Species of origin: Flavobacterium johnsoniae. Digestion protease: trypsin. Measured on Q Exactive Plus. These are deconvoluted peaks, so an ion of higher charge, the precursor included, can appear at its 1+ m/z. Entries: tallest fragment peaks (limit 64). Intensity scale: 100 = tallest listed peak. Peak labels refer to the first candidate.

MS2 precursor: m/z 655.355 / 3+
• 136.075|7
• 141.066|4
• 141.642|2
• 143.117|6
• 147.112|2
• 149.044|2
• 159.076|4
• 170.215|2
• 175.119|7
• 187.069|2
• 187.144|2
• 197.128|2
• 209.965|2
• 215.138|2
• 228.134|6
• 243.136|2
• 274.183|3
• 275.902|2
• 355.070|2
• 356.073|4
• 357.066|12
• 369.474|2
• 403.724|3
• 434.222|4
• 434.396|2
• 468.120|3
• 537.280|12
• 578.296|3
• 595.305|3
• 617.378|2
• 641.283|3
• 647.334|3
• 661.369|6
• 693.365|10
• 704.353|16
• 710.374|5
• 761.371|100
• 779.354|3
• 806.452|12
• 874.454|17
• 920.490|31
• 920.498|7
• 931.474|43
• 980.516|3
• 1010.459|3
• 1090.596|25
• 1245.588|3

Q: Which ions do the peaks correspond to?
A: y1 175.119, int(LN) 228.134, y2 274.183, b8(2+) 403.724, b5 537.280, y5 647.334, b7 693.365, y6 704.353, y7 761.371, b8 806.452, y8 874.454, b9 920.498, y9 931.474, b11 1090.596

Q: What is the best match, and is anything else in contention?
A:
1. NTAHIGVLNLGIGGNC(+57.02)VVR, 99%